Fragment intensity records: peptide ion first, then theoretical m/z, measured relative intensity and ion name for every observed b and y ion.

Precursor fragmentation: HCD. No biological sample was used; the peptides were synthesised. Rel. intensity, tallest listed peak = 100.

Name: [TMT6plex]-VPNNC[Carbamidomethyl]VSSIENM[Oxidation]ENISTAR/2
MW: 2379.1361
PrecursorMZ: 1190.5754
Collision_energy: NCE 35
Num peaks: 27
175.1190 13 y1
246.1561 5 y2
329.2386 100 b1
347.2037 4 y3
426.2914 2 b2
434.2358 12 y4
540.3343 4 b3
547.3198 4 y5
654.3773 4 b4
661.3628 15 y6
790.4053 8 y7
814.4079 9 b5
913.4763 7 b6
937.4407 2 y8
1000.5084 6 b7
1026.4597 4 y18^2
1051.4836 4 y9
1087.5404 8 b8
1180.5262 5 y10
1200.6244 7 b9
1293.6104 2 y11
1329.6670 7 b10
1380.6423 3 y12
1443.7100 2 b11
1467.6744 7 y13
1566.7428 2 y14
1726.7734 2 y15

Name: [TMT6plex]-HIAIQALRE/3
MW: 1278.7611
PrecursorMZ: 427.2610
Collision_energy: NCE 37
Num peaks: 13
184.1182 5 b1^2
240.6602 7 b2^2
276.1788 5 b3^2
304.1616 4 y2
367.2291 100 b1
417.2456 6 y3
480.3132 33 b2
488.2827 25 y4
551.3503 37 b3
616.3413 31 y5
664.4344 4 b4
729.4254 13 y6
800.4625 5 y7

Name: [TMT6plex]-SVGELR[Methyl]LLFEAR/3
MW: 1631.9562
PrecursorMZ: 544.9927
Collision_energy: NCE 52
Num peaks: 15
175.1190 99 y1
246.1561 100 y2
317.2022 43 b1
375.1987 7 y3
416.2707 22 b2
443.2714 19 b6^2
473.2921 42 b3
499.8134 6 b7^2
516.3217 5 y8^2
522.2671 16 y4
556.3555 7 b8^2
602.3347 62 b4
635.3511 19 y5
715.4188 9 b5
748.4352 19 y6

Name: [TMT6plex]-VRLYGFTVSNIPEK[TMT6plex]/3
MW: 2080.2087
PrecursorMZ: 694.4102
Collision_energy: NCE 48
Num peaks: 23
243.1735 12 b2^2
253.1628 2 y2^2
299.7155 1 b3^2
301.6892 8 y3^2
329.2386 14 b1
376.2757 100 y1
381.2472 2 b4^2
409.7579 11 b5^2
483.2921 15 b6^2
485.3397 10 b2
505.3183 45 y2
533.8160 22 b7^2
583.3502 9 b8^2
598.4238 2 b3
602.3711 78 y3
626.8662 5 b9^2
683.8876 3 b10^2
715.4551 3 y4
761.4871 3 b4
818.5086 5 b5
965.5770 7 b6
1066.6246 7 b7
1366.7681 3 b10

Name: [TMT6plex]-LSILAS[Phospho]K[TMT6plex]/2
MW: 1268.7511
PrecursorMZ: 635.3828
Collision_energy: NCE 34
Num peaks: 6
343.2543 73 b1
376.2757 100 y1
430.2863 47 b2
543.3704 46 b3
656.4544 37 b4
727.4915 16 b5

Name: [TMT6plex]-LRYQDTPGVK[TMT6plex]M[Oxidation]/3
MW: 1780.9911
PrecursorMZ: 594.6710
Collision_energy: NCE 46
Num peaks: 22
166.0532 5 y1
250.1813 17 b2^2
331.7130 4 b3^2
343.2543 19 b1
388.7305 2 y5^2
395.7423 17 b4^2
439.2544 6 y6^2
453.2558 100 b5^2
499.3554 11 b2
503.7796 11 b6^2
523.3112 4 y2
552.3060 6 b7^2
580.8167 34 b8^2
630.3509 6 b9^2
662.4187 25 b3
679.4010 8 y4
790.4773 12 b4
905.5042 70 b5
1006.5519 10 b6
1103.6046 3 b7
1160.6261 18 b8
1259.6946 6 b9

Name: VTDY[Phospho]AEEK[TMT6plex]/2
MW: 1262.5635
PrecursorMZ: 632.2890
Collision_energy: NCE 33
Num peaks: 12
201.1234 22 b2
316.1503 17 b3
376.2757 85 y1
505.3183 91 y2
532.2310 14 y6^2
559.1800 24 b4
582.7548 44 y7^2
630.2171 7 b5
634.3609 100 y3
705.3980 97 y4
948.4277 35 y5
1063.4546 37 y6

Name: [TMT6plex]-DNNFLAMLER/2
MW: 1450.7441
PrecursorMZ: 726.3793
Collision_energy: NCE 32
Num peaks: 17
175.1190 100 y1
304.1616 6 y2
345.1971 42 b1
459.2401 10 b2
548.2861 7 y4
573.2830 22 b3
619.3232 17 y5
720.3514 37 b4
732.4073 15 y6
833.4355 40 b5
879.4757 12 y7
904.4726 78 b6
993.5186 9 y8
1035.5131 58 b7
1107.5615 49 y9
1148.5972 25 b8
1277.6398 45 b9

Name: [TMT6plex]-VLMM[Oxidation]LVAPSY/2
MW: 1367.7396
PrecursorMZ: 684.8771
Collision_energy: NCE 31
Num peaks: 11
182.0812 8 y1
269.1132 25 y2
329.2386 6 b1
366.1660 95 y3
437.2031 21 y4
442.3227 10 b2
573.3632 18 b3
720.3986 50 b4
833.4826 80 b5
932.5510 83 b6
1003.5881 100 b7